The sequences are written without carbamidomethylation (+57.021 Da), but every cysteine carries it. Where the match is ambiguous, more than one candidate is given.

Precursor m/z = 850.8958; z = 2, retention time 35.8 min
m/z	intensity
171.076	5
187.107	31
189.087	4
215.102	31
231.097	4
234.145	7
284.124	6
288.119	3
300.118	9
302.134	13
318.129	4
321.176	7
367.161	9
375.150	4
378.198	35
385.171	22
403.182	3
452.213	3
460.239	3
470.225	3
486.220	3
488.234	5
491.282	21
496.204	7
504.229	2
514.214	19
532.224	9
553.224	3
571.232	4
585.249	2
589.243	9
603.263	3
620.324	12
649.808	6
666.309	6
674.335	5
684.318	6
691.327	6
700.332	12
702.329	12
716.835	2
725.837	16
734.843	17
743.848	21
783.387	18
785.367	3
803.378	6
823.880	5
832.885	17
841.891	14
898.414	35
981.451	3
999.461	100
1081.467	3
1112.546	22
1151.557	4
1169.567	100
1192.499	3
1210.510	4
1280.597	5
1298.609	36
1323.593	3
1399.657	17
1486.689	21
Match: DVSTEGLTDYEIGSSK
Reliability: 0.99
Theoretical neutral mass: 1699.7788 Da; Error: -1.1 ppm; Bonds covered: 13 of 15; Observed mass: 1699.777 Da; Order taken from the database: D1-V2, S15-K16
Annotated peaks: y2 +SK = 234.145; y3 +S = 321.176; y4 +G = 378.198; y5 +I = 491.282; y6 +E = 620.324; y7 +Y = 783.387; y8 +D = 898.414; y9 +T = 999.461; y10 +L = 1112.546; y11 +G = 1169.567; y12 +E = 1298.609; y12(2+) = 649.808; y13 +T = 1399.657; y13(2+) = 700.332; y14 +S = 1486.689; y14(2+) = 743.848; b2 +DV = 215.102; b3 +S = 302.134; b4 +T = 403.182; b5 +E = 532.224; b6 +G = 589.243; b7 +L = 702.329; b8 +T = 803.378; b10 +DY = 1081.467; b11 +E = 1210.510; b12 +I = 1323.593; y9-H2O = 981.451; y11-H2O = 1151.557; y12-H2O = 1280.597; y13-H2O(2+) = 691.327; y14-H2O(2+) = 734.843; b3-H2O = 284.124; b4-H2O = 385.171; b5-H2O = 514.214; b6-H2O = 571.232; b7-H2O = 684.318; b8-H2O = 785.367; b11-H2O = 1192.499; a2 = 187.107; a5 = 504.229; a7 = 674.335; parent-H2O(2+) = 841.891; internal-ST-H2O = 171.076; internal-ST = 189.087; internal-TE = 231.097; internal-TEG = 288.119; internal-STE-H2O = 300.118; internal-STE = 318.129; internal-STEG = 375.150

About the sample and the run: The sample: run type: standard. Method used for fragmentation: HCD. The peptides are synthetic standards.